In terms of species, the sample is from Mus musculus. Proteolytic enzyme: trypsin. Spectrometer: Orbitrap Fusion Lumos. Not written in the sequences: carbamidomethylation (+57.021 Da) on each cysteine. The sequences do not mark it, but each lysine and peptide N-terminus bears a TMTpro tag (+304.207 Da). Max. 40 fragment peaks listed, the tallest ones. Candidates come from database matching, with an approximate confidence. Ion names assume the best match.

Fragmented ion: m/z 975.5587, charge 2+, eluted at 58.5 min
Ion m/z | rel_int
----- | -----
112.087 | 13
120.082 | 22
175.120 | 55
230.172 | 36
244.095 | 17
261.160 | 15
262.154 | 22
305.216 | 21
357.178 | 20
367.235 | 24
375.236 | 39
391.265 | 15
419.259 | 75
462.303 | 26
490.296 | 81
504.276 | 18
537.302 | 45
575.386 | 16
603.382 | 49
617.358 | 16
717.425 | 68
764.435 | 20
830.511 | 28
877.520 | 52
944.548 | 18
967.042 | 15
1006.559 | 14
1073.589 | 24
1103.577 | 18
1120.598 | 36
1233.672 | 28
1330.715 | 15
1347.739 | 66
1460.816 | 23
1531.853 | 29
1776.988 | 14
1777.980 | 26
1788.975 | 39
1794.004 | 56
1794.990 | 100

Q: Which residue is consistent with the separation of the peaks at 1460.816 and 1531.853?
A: Here the gap is 71.037, a match for alanine (A) with its residue mass of 71.037.

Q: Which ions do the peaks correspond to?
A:
175.120  y1
262.154  y2
375.236  y3
504.276  y4
617.358  y5
764.435  y6
877.520  y7
1006.559  y8
1120.598  y9
1233.672  y10
1347.739  y11
1460.816  y12
1531.853  y13
419.259  b1
490.296  b2
603.382  b3
717.425  b4
830.511  b5
944.548  b6
1073.589  b7
1103.577  y9-NH3
1330.715  y11-NH3
391.265  a1
462.303  a2
575.386  a3
967.042  parent-NH3 2+
244.095  internal-NE
261.160  internal-LF
357.178  internal-INE
112.087  R-NH3 immonium
120.082  F immonium
305.216  tag ion

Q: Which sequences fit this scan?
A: NAININELFIEISR [99%]

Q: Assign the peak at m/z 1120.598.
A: m/z 1120.598 = y9; the last 9 residues (NELFIEISR), charge 1+.